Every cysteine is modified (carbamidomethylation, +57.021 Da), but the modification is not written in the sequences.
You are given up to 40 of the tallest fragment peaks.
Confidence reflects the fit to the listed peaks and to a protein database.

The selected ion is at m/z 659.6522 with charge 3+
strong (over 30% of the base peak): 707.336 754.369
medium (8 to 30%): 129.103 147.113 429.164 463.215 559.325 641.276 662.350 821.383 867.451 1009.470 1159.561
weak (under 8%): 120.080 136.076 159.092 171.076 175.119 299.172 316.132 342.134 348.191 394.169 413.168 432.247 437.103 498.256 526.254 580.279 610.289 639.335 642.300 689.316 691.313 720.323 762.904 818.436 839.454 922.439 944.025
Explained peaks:
* 120.08 = imm(F)
* 129.10 = y1-H2O
* 147.11 = y1
* 342.13 = int PDE
* 348.19 = y3
* 413.17 = int PDEA
* 463.22 = y4
* 498.26 = a5
* 526.25 = b5
* 610.29 = y5
* 639.34 = b6
* 689.32 = y6-H2O
* 707.34 = y6
* 754.37 = b7
* 821.38 = y7
* 839.45 = a8
* 867.45 = b8
* 922.44 = y8
* 1009.47 = y9
Call: LPDEALDLTSTNPFDNSK
Estimated confidence: 99%
Other contenders: n/a
Molecular formula: C85H133N21O33
Matched intensity: 69%
Protein match: Piwi-like protein Ago3 (LOC113491833, A0A7E5V964)
Residues: 240-257
Measured neutral mass: 1975.935 Da

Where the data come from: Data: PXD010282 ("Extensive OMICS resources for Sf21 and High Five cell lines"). Species listed for the study: Spodoptera frugiperda and Trichoplusia ni. Sample conditions: strain: High Five; material: cells; extract: tryptic peptides, high pH reversed-phase prefractionated; method: MaxQuant Andromeda peak list, HCD FTMS. Cleaved with trypsin. The peak lists were processed by MaxQuant, which moves fragments of known charge to their 1+ m/z.